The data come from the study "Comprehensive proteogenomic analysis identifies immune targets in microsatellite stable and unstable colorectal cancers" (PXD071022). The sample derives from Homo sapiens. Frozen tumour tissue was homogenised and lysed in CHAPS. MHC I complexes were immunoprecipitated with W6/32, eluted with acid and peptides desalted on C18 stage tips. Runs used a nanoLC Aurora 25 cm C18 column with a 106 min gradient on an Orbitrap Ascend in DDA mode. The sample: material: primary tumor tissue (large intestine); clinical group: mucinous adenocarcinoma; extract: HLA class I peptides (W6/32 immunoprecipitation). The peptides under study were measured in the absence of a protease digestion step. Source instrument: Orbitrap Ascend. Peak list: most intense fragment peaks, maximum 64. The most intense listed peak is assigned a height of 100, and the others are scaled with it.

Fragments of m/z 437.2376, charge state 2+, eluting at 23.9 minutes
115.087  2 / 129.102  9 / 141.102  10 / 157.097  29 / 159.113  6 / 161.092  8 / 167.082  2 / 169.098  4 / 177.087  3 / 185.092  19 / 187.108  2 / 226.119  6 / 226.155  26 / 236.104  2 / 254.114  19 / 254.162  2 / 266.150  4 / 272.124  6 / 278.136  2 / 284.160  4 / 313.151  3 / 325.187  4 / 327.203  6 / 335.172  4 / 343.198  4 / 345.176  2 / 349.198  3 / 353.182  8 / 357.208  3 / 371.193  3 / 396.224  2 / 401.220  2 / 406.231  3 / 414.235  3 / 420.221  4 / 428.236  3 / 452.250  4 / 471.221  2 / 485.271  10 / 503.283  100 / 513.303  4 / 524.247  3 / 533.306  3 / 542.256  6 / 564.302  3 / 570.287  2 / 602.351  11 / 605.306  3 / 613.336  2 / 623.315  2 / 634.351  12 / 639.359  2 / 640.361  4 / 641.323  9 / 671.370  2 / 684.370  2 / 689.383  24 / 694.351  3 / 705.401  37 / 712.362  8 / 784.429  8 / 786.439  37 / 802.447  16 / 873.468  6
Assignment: SPSVPKTSA (prob. 99%)
Chemical formula: C37H64N10O14
Theoretical neutral mass: 872.4603 Da
Protein match: Protein SPT2 homolog (SPTY2D1, Q68D10)
Precursor neutral mass: 872.461 Da
Stretches of unproven order: S8-A9
Labelled peaks: 157.10 [a2], 159.11 [internal-SV-CO], 167.08 [b2-H2O], 169.10 [internal-SV-H2O], 177.09 [y2], 185.09 [b2], 187.11 [internal-SV], 226.16 [internal-PK], 254.11 [b3-H2O], 266.15 [internal-PSV-H2O], 272.12 [b3], 278.14 [y3], 284.16 [internal-PSV], 327.20 [internal-PKT], 343.20 [a4], 349.20 [b7++], 353.18 [b4-H2O], 371.19 [b4], 406.23 [y4], 414.24 [internal-PKTS], 428.24 [parent-H2O++], 485.27 [y5-H2O], 503.28 [y5], 602.35 [y6], 671.37 [y7-H2O], 689.38 [y7], 786.44 [y8], 873.47 [parent]